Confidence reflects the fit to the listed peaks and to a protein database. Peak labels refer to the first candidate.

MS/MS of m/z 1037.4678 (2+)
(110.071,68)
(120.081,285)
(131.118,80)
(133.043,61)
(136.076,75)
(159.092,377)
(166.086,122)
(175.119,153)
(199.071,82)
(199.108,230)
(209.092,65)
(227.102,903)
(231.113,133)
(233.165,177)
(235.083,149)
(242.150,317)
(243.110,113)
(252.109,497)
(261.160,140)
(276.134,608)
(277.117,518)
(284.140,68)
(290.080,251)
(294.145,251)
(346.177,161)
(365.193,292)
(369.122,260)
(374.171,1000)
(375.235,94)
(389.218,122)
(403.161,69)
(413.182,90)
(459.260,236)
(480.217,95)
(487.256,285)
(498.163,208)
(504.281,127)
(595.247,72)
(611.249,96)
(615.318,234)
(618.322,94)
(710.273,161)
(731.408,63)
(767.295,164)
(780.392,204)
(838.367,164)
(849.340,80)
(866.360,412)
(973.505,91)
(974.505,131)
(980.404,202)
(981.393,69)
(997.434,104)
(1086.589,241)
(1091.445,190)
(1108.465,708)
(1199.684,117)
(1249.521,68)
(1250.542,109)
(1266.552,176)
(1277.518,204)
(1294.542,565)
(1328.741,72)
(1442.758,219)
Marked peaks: 166.09 y1, 294.15 y2, 780.39 y6, 252.11 b2, 365.19 b3, 480.22 b4, 595.25 b5, 710.27 b6, 767.30 b7, 866.36 b8, 980.40 b9, 1108.47 b10, 1294.54 b11, 276.13 y2-H2O, 277.12 y2-NH3, 389.22 y3-H2O, 235.08 b2-NH3, 849.34 b8-NH3, 1091.45 b10-NH3, 1277.52 b11-NH3, 838.37 a8, 1266.55 a11, 199.11 internal PE-CO, 209.09 internal PE-H2O, 227.10 internal PE, 233.17 internal FL-CO, 242.15 internal LQ, 243.11 internal NQ, 261.16 internal FL, 284.14 internal WP, 374.17 internal PEF, 413.18 internal WPE, 487.26 internal PEFL, 110.07 H immonium, 120.08 F immonium, 159.09 W immonium
Peptide call: NHIDDDGVNQWPEFLQF
Confidence: 99%
Modifications: none | Calculated mass: 2072.9228 Da | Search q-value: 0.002 | Order not fixed by the main ion series: N1-H2, P12-L15

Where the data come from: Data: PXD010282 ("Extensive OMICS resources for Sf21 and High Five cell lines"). Organisms in this study: Spodoptera frugiperda and Trichoplusia ni. The peptides come from proteins digested with trypsin. Note that fragments of known charge are reported as if singly charged.